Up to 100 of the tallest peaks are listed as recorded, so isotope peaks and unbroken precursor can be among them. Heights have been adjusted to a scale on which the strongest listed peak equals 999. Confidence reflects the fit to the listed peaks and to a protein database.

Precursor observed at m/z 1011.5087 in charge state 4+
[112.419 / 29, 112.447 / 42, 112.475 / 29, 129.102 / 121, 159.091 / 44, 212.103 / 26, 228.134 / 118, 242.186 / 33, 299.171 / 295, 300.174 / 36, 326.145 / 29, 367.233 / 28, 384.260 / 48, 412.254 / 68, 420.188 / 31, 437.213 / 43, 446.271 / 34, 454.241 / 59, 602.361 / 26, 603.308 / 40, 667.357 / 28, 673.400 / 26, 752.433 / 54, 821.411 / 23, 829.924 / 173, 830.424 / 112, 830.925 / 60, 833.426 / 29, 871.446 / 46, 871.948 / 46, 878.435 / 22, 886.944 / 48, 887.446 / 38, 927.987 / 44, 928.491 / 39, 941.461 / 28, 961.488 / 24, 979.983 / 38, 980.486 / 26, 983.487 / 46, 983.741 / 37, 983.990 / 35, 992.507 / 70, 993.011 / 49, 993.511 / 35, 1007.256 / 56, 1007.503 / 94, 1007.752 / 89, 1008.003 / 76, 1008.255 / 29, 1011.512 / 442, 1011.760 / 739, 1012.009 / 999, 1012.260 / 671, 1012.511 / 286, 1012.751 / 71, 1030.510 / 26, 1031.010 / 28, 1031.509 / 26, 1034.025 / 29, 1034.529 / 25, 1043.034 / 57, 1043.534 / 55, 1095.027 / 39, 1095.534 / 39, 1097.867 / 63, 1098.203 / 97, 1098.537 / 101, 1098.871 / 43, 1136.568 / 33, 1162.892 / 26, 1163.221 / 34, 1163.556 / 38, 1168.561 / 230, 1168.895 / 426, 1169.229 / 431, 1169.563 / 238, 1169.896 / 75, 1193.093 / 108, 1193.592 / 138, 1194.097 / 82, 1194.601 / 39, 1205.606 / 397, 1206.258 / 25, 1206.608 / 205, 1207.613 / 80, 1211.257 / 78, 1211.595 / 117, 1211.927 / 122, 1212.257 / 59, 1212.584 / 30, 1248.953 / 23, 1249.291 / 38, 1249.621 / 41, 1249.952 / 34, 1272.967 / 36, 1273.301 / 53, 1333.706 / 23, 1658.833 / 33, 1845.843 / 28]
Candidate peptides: {"LNALKPDNRIESEGGFIETWNPNNKPFQC[Carbamidomethyl]AGVALSR": 0.99}
PTMs: carbamidomethylation on C29
Monoisotopic mass: 4042.0119 Da
Bonds covered: 18 of 35
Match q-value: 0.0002
Order not shown by the fragments: L1-N2, P6-D7, N8-F16, P22-N24, P26-F27, G31-V32, A33-R36
Peak labels:
imm. W: 159.091
internal NP: 212.103
b_2: 228.134
internal LK: 242.186
b_3: 299.171
b_3 M+1: 300.174
internal NPN: 326.145
a_4: 384.260
b_4: 412.254
y_4: 446.271
internal PNNK: 454.241
y_6: 602.361
y_11++: 603.308
y_12++: 667.357
y_7: 673.400
b_7: 752.433
y_15-NH3++: 821.411
y_15++: 829.924
y_15++ M+1: 830.424
y_15++ M+2: 830.925
y_8: 833.426
b_16++: 871.446
b_16++ M+1: 871.948
y_16-NH3++: 878.435
y_16++: 886.944
y_16++ M+1: 887.446
b_17++: 927.987
b_17++ M+1: 928.491
y_9: 961.488
y_17++: 979.983
y_17++ M+1: 980.486
b_18++: 992.507
b_18++ M+1: 993.011
b_18++ M+2: 993.511
prec-NH3++++: 1007.256
prec-NH3++++ M+1: 1007.503
prec-NH3++++ M+2: 1007.752
prec-NH3++++ M+3: 1008.003
prec++++: 1011.512
prec++++ M+1: 1011.760
prec++++ M+2: 1012.009
prec++++ M+3: 1012.260
y_18++: 1030.510
y_18++ M+1: 1031.010
y_18++ M+2: 1031.509
b_19-H2O++: 1034.025
b_19-H2O++ M+1: 1034.529
b_19++: 1043.034
b_19++ M+1: 1043.534
y_19++: 1095.027
y_19++ M+1: 1095.534
y_29+++: 1097.867
y_29+++ M+1: 1098.203
y_29+++ M+2: 1098.537
y_29+++ M+3: 1098.871
y_31+++: 1168.561
y_31+++ M+1: 1168.895
y_31+++ M+2: 1169.229
y_31+++ M+3: 1169.563
b_21++: 1193.093
b_21++ M+1: 1193.592
b_21++ M+2: 1194.097
b_21++ M+3: 1194.601
y_11: 1205.606
y_11 M+1: 1206.608
y_11 M+2: 1207.613
y_32+++: 1211.257
y_32+++ M+1: 1211.595
y_32+++ M+2: 1211.927
y_32+++ M+3: 1212.257
y_33+++: 1248.953
y_33+++ M+1: 1249.291
y_33+++ M+2: 1249.621
y_33+++ M+3: 1249.952
y_12: 1333.706
y_15: 1658.833

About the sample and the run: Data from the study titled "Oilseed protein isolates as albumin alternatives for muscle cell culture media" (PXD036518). Sample details: organism: Glycine max; material: soybean protein isolate; extract: alkaline extraction, acid precipitation, soluble at pH 7.2, ultrafiltration 3 kDa. Digest: trypsin. MS/MS on Orbitrap Exploris 480, fragmentation by HCD.